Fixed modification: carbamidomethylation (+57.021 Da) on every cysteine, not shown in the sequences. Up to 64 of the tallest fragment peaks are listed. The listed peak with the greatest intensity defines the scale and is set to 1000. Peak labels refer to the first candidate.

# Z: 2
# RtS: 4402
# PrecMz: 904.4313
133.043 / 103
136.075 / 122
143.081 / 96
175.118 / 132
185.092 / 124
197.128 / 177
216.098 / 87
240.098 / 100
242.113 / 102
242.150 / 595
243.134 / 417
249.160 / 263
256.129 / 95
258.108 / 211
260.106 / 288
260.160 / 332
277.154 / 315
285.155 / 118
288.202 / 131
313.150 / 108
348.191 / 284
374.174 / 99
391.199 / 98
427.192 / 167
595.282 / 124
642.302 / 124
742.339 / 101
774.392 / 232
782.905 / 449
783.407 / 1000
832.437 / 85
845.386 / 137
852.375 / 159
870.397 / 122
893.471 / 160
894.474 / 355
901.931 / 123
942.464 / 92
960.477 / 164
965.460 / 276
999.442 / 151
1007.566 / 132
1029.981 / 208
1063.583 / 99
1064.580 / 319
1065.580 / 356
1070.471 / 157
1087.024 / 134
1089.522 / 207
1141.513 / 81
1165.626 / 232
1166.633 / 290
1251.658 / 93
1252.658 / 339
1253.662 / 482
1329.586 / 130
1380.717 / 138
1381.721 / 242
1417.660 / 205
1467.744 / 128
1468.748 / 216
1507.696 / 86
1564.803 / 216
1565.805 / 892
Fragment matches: 260.160 = y2, 391.199 = y3, 277.154 = b2, 348.191 = b3, 960.477 = b9, 1089.522 = b10, 1417.660 = b13, 242.150 = y2-18, 243.134 = y2-17, 374.174 = y3-17, 942.464 = b9-18, 1329.586 = b12-17, 249.160 = a2, 256.129 = internal-APS, 427.192 = internal-PSNQ, 136.075 = Imm-Y
Plausible peptides: {"YLAPSNQSVEQEAMQL": "very likely, 90%"}
Modified residues: none
Share of listed intensity explained: 26%
Cleavages seen: 6 of 15
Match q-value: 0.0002
Organism: Homo sapiens
Precursor neutral mass: 1806.848 Da
Residues the ladder does not order: Y1-L2, P4-V9, Q11-A13, Q15-L16

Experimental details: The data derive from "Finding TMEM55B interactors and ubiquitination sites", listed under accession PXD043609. The sample was prepared from Homo sapiens. The peptides result from digestion with trypsin. Fragmentation was carried out by HCD, with Orbitrap Fusion Lumos as the instrument.